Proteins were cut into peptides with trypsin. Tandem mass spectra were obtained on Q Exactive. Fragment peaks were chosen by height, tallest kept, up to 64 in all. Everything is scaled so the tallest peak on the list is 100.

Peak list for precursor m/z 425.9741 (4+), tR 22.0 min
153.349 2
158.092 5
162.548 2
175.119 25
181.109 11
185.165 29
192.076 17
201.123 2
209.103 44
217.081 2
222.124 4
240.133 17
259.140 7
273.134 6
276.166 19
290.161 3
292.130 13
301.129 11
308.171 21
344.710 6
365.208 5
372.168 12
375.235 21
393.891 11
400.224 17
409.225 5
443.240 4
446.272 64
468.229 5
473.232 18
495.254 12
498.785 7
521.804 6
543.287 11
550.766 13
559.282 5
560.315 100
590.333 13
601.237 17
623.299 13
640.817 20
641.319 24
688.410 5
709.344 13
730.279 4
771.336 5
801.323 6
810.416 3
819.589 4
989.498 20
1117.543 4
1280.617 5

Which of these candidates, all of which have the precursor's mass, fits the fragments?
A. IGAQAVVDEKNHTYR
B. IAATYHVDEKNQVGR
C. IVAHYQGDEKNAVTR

The peptide is IVAHYQGDEKNAVTR (C).

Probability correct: 0.99
Peak annotations:
- y1 +R, 175.119
- y2 +T, 276.166
- y3 +V, 375.235
- y4 +A, 446.272
- y5 +N, 560.315
- y6 +K, 688.410
- y6(2+), 344.710
- y7(2+) +E, 409.225
- y9 +GD, 989.498
- y9(2+), 495.254
- y10(2+) +Q, 559.282
- y11 +Y, 1280.617
- y11(2+), 640.817
- y12(2+) +H, 709.344
- y12(3+), 473.232
- y1-NH3, 158.092
- y2-NH3, 259.140
- y5-NH3, 543.287
- y7-H2O(2+), 400.224
- y10-NH3(2+), 550.766
- a2, 185.165
- internal AH-CO, 181.109
- internal VT, 201.123
- internal AH, 209.103
- internal HY-CO, 273.134
- internal YQ, 292.130
- internal HY, 301.129
- internal VAH, 308.171
- internal AHY, 372.168
- y11(2+)+i, 641.319